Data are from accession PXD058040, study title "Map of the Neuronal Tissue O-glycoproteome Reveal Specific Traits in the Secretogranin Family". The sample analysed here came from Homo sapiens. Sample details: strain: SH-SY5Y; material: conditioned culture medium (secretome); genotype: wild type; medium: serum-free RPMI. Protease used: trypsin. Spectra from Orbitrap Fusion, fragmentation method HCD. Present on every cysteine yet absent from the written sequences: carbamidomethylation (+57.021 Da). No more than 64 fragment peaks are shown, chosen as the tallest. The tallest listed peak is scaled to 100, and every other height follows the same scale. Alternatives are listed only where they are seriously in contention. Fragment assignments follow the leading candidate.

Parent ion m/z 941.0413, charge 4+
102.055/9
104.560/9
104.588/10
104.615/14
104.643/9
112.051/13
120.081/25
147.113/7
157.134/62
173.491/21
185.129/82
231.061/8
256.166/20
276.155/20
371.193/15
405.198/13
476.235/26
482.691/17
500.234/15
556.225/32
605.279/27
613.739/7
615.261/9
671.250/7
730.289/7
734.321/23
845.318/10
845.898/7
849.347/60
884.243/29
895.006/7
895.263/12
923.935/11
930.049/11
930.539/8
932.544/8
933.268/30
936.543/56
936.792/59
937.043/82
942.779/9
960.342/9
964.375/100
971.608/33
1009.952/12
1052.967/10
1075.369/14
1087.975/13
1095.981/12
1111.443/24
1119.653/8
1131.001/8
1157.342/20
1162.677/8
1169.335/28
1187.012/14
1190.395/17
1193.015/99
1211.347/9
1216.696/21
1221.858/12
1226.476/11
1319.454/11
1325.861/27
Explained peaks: 147.113: y1; 276.155: y2; 405.198: y3; 476.235: y4; 605.279: y5; 734.321: y6; 849.347: y7; 964.375: y8; 482.691: y8^2; 1111.443: y9; 556.225: y9^2; 1226.476: y10; 613.739: y10^2; 671.250: y11^2; 1157.342: y19^2; 1221.858: y20^2; 185.129: b2; 256.166: b3; 371.193: b4; 500.234: b5; 615.261: b6; 730.289: b7; 845.318: b8; 960.342: b9; 1075.369: b10; 1190.395: b11; 157.134: a2; 936.543: prec-H2O^4; 936.792: prec-NH3^4; 231.061: DD internal; 102.055: imm E; 120.081: imm F; 937.043: prec-NH3^4 iso1
Top hit: LAADEDDDDDDEEDDDEDDDDDDFDDEEAEEK + a calcium ion in place of two protons (+37.947 Da) (site open) [high, 90%]
From protein: Nucleophosmin (NPM1, P06748)
Observed mass: 3760.136 Da